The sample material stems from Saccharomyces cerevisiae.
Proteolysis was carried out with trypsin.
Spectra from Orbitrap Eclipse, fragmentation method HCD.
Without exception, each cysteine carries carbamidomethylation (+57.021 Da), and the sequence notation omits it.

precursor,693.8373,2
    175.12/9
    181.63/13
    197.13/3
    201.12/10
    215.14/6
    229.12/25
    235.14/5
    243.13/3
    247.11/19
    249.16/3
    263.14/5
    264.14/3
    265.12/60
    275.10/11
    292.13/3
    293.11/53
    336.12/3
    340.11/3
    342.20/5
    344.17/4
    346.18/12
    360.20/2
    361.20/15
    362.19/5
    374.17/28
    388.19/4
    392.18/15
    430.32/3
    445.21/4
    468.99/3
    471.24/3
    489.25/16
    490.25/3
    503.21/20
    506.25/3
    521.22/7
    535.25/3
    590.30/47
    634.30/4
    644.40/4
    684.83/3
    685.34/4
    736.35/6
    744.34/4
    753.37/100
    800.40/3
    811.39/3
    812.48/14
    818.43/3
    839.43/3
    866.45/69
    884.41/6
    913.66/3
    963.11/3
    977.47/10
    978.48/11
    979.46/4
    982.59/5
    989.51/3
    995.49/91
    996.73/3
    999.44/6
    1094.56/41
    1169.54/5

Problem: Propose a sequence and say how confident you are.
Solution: EYVELYTQWR, confident, 99%

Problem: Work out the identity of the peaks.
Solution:
y1: 175.12
int(VE-CO): 201.12
int(EL-CO): 215.14
int(VE): 229.12
int(YV-CO): 235.14
int(EL): 243.13
int(YV): 263.14
a2: 265.12
b2-H2O: 275.10
b2: 293.11
int(VEL): 342.20
y2-NH3: 344.17
y2: 361.20
b3-H2O: 374.17
b3: 392.18
y3: 489.25
b4-H2O: 503.21
b4: 521.22
y4: 590.30
b5: 634.30
p-H2O++: 684.83
y5: 753.37
y6: 866.45
y7-H2O: 977.47
y7-H2O isotope: 978.48
y7: 995.49
y8: 1094.56

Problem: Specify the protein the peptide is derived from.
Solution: E3 ubiquitin-protein ligase RSP5 (RSP5, P39940), residues 642 to 651.